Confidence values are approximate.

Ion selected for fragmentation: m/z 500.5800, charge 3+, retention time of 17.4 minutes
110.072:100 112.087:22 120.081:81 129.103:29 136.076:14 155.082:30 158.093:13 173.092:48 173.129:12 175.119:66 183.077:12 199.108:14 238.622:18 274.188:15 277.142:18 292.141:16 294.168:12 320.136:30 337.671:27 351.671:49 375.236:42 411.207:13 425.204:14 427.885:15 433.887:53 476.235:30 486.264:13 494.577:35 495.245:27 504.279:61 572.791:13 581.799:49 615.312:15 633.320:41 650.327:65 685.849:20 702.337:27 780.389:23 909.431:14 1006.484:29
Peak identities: 175.119 y1; 274.188 y2; 375.236 y3; 504.279 y4; 633.320 y5; 780.389 y6; 909.431 y7; 1006.484 y8; 581.799 y9^2+; 650.327 y10^2+; 433.887 y10^3+; 685.849 y11^2+; 158.093 y1-NH3; 486.264 y4-H2O; 615.312 y5-H2O; 572.791 y9-H2O^2+; 183.077 b2-H2O; 320.136 b3-H2O; 476.235 b4-H2O; 238.622 b4-H2O^2+; 702.337 b6-H2O; 351.671 b6-H2O^2+; 425.204 b7-H2O^2+; 173.092 a2; 494.577 p-H2O^3+; 294.168 internal HR; 110.072 immonium H; 112.087 immonium R-NH3; 120.081 immonium F
Leading candidate: EAHRPEFEETVR
Confidence in the match: 0.99
Lower-ranked matches: none
PTMs: none
Calculated monoisotopic mass: 1498.7165 Da
Precursor mass error: +1.1 ppm
Observed mass: 1498.718 Da
Order taken from the database: none

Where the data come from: Digestion of the proteins employed trypsin. Run on Q Exactive HF.